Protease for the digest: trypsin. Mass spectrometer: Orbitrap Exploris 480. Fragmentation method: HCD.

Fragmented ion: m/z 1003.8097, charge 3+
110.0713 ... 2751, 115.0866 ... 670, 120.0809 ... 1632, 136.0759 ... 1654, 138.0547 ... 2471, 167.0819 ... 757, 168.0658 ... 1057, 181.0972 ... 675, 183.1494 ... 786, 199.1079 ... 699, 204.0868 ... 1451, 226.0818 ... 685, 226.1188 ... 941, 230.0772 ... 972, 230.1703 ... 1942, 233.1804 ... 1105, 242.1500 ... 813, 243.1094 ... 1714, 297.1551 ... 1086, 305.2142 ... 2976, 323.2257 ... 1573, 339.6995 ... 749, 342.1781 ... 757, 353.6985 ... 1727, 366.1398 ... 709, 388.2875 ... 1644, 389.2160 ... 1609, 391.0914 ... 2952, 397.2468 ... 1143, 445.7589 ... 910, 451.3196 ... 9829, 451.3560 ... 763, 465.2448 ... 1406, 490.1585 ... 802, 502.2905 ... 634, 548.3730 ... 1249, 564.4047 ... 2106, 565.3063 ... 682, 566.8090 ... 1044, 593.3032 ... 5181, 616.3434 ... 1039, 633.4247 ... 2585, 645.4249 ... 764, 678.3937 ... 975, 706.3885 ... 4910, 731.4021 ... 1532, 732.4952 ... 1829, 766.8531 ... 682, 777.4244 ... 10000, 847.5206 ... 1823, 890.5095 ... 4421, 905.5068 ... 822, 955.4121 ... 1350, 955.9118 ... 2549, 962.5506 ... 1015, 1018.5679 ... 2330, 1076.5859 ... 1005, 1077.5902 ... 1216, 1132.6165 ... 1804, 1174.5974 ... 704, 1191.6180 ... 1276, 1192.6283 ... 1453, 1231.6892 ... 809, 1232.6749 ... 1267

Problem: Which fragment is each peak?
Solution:
| m/z | ion |
|---|---|
| 451.3196 | y1 |
| 564.4047 | y2 |
| 731.4021 | y3 |
| 465.2448 | b1 |
| 593.3032 | b2 |
| 706.3885 | b3 |
| 777.4244 | b4 |
| 890.5095 | b5 |
| 1018.5679 | b6 |
| 1132.6165 | b7 |
| 1231.6892 | b8 |
| 633.4247 | y3-H3PO4 |
| 732.4952 | y4-H3PO4 |
| 847.5206 | y5-H3PO4 |
| 962.5506 | y6-H3PO4 |
| 1076.5859 | y7-H3PO4 |
| 1191.6180 | y8-H3PO4 |
| 565.3063 | a2 |
| 678.3937 | a3 |
| 230.0772 | internal DN |
| 242.1500 | internal QL |
| 243.1094 | internal QN |
| 342.1781 | internal QNV |
| 391.0914 | internal C(+57.02)DD |
| 490.1585 | internal VC(+57.02)DD |
| 305.2142 | intact tag |
| 1077.5902 | y7-H3PO4 13C |
| 1192.6283 | y8-H3PO4 13C |

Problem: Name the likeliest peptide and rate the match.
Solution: (+304.21)-C(+57.02)QLALQNVC(+57.02)DDVDNDDVS(+79.97)LK(+304.21)
Confidence in the match: 0.99

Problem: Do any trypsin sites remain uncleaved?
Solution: No.